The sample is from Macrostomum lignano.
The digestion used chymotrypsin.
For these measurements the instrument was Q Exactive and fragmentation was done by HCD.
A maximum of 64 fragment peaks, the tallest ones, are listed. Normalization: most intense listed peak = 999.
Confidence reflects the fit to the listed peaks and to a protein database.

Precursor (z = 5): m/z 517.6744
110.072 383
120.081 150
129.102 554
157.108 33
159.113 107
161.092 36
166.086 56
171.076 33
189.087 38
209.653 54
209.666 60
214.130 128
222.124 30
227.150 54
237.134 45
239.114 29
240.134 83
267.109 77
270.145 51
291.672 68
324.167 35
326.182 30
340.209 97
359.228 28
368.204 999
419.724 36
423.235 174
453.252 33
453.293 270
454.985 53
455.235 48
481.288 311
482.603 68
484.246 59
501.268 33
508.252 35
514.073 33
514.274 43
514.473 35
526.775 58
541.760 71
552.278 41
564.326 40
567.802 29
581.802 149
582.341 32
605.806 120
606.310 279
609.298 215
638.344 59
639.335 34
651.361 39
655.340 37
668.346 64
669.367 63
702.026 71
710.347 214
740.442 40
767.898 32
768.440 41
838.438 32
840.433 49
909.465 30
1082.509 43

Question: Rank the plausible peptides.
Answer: RGPGITSVHEQLVKDEKTGETRF 99%

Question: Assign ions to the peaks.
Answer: 110.072 imm(H), 120.081 imm(F), 161.092 internal TS-CO, 166.086 y1, 171.076 internal TS-H2O, 189.087 internal TS, 214.130 b2, 237.134 internal VH, 239.114 internal HE-CO, 267.109 internal HE, 291.672 b6^2, 324.167 internal SVH, 326.182 b7-H2O^2, 340.209 a4, 368.204 b4, 419.724 y7^2, 423.235 y3, 453.252 b9^2, 453.293 a5, 481.288 b5, 484.246 y8^2, 501.268 internal KDEK, 508.252 internal HEQL, 514.073 precursor-H2O^5, 514.274 precursor-NH3^5, 514.473 precursor-NH3^5 13C, 541.760 y9^2, 552.278 y4, 564.326 b6-H2O, 581.802 b11^2, 582.341 b6, 605.806 y10^2, 606.310 y15^3, 609.298 y5, 638.344 b12^2, 639.335 y16^3, 651.361 b7-H2O, 655.340 y11^2, 668.346 y17^3, 669.367 b7, 702.026 y18^3, 710.347 y6, 740.442 a8, 768.440 b8, 838.438 y7, 840.433 y14^2, 1082.509 y9

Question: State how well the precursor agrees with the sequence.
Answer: Compared with the calculated m/z (517.6754), the error amounts to -1.9 ppm.

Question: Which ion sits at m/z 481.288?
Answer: m/z: 481.288 | Ion: b5 | Description: the first 5 residues (RGPGI), charge 1+

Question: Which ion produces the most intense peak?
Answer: The ion b4 gives the peak at m/z 368.204; it corresponds to the first 4 residues (RGPG), charge 1+.